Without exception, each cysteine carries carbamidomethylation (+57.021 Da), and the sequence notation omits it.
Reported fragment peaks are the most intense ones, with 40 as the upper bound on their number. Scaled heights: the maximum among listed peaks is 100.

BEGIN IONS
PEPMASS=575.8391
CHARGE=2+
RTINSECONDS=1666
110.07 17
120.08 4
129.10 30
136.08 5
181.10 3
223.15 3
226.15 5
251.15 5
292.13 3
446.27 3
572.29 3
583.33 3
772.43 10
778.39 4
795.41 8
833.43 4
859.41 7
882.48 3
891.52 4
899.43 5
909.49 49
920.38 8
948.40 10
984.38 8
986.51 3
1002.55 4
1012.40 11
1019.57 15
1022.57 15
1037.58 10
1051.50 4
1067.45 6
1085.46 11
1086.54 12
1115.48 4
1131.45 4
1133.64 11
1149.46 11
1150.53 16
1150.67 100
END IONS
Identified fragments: 1150.67 -> precursor, 909.49 -> y7, 110.07 -> immonium H, 1022.57 -> y8, 1019.57 -> b8, 772.43 -> y6, 1002.55 -> b8-NH3, 891.52 -> b7
Possible peptides:
#1 KLHQRVEQL (0.99)
Modifications: none | Molecular formula: C50H87N17O14 | Theoretical neutral mass: 1149.6618 Da | Bonds covered: 5 of 8 | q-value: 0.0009 | From protein: CCAAT/enhancer-binding protein delta (CEBPD, P49716) | Order not shown by the fragments: Q4-E7

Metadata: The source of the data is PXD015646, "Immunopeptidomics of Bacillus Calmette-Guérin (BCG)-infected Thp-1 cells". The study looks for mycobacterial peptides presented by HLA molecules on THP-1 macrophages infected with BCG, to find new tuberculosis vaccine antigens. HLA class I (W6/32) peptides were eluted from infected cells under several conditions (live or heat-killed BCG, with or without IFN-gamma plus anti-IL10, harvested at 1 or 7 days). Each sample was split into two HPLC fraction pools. Conditions of this sample: organism: Homo sapiens infected with Mycobacterium bovis BCG; strain: THP-1; material: macrophage-like cells (PMA-differentiated); treatment: infection with BCG-GFP; extract: HLA class I-bound peptides (W6/32 immunoprecipitation); fraction: pooled even HPLC fractions. No digest: the peptides were measured without adding a protease. The instrument was Orbitrap Fusion Lumos.